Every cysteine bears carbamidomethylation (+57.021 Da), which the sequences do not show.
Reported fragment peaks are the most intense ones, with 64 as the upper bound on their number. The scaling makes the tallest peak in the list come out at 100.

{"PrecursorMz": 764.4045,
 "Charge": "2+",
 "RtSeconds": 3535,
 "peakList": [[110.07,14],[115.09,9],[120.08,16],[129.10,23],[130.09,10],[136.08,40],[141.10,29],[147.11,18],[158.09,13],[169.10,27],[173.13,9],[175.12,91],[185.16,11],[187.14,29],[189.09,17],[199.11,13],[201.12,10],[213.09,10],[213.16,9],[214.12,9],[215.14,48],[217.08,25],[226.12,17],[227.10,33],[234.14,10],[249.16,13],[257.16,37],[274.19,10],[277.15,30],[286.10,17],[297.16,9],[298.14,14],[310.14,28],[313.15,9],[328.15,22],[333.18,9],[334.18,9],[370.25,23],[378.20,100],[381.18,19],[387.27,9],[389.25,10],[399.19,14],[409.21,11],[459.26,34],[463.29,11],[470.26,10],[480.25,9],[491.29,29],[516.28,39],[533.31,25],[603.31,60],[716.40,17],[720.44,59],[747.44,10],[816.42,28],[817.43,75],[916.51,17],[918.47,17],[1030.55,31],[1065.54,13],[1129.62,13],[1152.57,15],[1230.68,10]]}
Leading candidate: APETVNVTISGPQSK
Reliability: 0.99
Molecular formula: C65H110N18O24
Precursor error: +0.3 ppm
Intensity explained: 36%
Backbone bonds with an ion: 12 of 14
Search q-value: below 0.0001
Neutral mass: 1526.794 Da
Peaks accounted for: 129.10 = y1-H2O; 130.09 = y1-NH3; 141.10 = a2; 147.11 = y1; 169.10 = b2; 234.14 = y2; 298.14 = b3; 310.14 = int(PET-H2O); 313.15 = int(PQS); 328.15 = int(PET); 381.18 = b4-H2O; 399.19 = b4; 459.26 = y4; 480.25 = b5-H2O; 516.28 = y5; 603.31 = y6; 716.40 = y7; 817.43 = y8; 916.51 = y9; 1030.55 = y10; 1129.62 = y11; 1230.68 = y12

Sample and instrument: The biological source of the sample is Staphylococcus aureus. Experimental condition: strain: SA191REV (sequence type 239); material: cells; medium: LB. The enzyme used for digestion was trypsin. Run on Q Exactive HF.